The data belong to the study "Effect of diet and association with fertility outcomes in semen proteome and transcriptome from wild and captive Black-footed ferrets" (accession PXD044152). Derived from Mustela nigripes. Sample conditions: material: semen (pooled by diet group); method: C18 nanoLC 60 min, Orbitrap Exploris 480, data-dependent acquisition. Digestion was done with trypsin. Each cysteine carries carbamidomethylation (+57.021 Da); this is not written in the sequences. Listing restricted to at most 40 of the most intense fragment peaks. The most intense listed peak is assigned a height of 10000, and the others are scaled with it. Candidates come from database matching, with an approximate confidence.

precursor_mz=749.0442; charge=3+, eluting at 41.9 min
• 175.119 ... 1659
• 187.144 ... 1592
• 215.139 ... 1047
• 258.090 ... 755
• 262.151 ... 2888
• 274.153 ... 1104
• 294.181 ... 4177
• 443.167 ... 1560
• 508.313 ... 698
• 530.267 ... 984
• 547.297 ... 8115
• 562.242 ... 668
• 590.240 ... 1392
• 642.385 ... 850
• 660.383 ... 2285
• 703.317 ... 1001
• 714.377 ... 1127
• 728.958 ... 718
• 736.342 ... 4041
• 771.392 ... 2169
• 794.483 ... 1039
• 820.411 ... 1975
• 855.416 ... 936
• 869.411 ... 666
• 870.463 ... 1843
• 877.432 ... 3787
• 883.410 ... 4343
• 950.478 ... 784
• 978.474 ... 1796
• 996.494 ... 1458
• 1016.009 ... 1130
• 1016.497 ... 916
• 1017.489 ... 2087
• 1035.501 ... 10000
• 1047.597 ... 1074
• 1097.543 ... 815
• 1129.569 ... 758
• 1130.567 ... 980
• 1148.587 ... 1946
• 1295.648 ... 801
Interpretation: ITPPVPCGQFIGTGCLPQFR (confident)
Modified residues: only the fixed ones
Formula: C101H157N27O27S2
Precursor mass error: -3.4 ppm
Share of listed intensity explained: 68%
Bonds covered: 11 of 19
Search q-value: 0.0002
Source protein: Acrosin (ACR, M3XRX2)
Observed mass: 2244.111 Da
Order not fixed by the main ion series: I1-T2, P3-V5, P6-Q9, P17-F19
Fragment assignments: 1035.501 y9, 547.297 y4, 294.181 b3-H2O, 877.432 y7, 660.383 y5, 1017.489 y9-H2O, 820.411 y6, 1148.587 y10, 978.474 y8, 175.119 y1, 187.144 a2, 443.167 int(PCGQ), 590.240 int(PCGQF), 1016.009 y18++, 274.153 y4++, 215.139 b2, 703.317 int(PCGQFI), 530.267 y4-NH3, 1130.567 y10-H2O, 1097.543 b10, 1295.648 y11, 950.478 b9, 258.090 int(PC), 508.313 b5, 869.411 y15++